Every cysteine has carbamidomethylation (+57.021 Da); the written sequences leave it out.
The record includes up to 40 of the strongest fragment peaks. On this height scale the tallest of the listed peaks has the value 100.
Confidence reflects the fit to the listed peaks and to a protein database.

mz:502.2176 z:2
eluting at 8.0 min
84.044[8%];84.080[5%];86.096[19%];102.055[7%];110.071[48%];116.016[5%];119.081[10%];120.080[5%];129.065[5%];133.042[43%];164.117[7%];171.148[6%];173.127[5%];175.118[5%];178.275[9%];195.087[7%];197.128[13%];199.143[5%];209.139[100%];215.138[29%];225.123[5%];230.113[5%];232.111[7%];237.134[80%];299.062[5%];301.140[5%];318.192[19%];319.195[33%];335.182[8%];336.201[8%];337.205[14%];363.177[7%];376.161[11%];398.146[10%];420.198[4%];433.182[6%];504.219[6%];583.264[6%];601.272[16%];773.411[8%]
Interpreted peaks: y3 +HGY 376.161, y4 +G 433.182, y5 +A 504.219, y6 +P 601.272, y6 2+ 301.140, b2-H2O 225.123, a1 102.055, a2 215.138, int(PAGH) 363.177, int(PAGHG) 420.198, immonium E-H2O 84.044, immonium L/I 86.096, immonium H 110.071, immonium C(cam) 133.042
Top candidate: EICPAGHGY
How sure: highly likely
Modified residues: only the fixed ones; Monoisotopic mass: 1002.4229 Da; Error: -2.3 ppm; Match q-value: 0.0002; Protein match: Latent-transforming growth factor beta-binding protein 2 (LTBP2, Q14767); Residues: 722-730; Protein's organism: Homo sapiens; Peptide ends: one end was not made by the enzyme; Order not shown by the fragments: E1-C3, H7-Y9

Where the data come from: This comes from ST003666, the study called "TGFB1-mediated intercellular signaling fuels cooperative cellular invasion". This sample is of Homo sapiens origin. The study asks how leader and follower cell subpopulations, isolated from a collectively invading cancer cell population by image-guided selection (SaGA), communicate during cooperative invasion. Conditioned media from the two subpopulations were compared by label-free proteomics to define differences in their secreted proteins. Recorded for this sample: material: conditioned medium; strain: follower subpopulation. Digestion of the proteins employed trypsin. Instrument: Thermo Orbitrap Fusion Lumos Tribrid; fragmentation: HCD.